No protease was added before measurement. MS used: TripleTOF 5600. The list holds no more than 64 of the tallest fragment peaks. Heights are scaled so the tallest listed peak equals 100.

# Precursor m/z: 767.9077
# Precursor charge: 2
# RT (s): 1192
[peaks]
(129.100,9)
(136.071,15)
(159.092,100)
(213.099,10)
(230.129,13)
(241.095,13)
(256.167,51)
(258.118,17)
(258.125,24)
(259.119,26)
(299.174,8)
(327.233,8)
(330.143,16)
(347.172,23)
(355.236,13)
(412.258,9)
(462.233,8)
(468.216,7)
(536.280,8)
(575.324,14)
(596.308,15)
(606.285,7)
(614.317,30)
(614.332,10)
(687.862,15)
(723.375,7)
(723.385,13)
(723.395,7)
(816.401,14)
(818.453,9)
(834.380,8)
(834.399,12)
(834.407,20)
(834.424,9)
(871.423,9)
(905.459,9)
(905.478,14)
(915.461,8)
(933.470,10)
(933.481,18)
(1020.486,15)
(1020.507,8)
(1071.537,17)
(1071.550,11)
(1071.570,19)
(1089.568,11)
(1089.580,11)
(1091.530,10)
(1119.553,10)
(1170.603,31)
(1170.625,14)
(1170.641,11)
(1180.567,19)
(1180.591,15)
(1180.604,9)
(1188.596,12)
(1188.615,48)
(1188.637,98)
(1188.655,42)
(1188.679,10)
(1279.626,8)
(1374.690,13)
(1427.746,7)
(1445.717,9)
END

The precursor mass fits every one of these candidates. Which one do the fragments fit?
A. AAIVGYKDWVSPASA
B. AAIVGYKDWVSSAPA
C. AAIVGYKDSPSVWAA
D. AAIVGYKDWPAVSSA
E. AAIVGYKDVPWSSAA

The peptide is AAIVGYKDSPSVWAA (C).

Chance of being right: 99%
Ion assignments: immonium W = 159.09 | b3 = 256.17 | y3 = 347.17 | b4 = 355.24 | b5 = 412.26 | b11-H2O++ = 536.28 | b6 = 575.32 | b13++ = 687.86 | b14++ = 723.38 | b8 = 818.45 | b9 = 905.48 | b11-H2O = 1071.55 | b11 = 1089.57 | b12-H2O = 1170.63 | y11 = 1180.57 | b12 = 1188.62 | y12 = 1279.63 | b13 = 1374.69 | b14-H2O = 1427.75 | b14 = 1445.72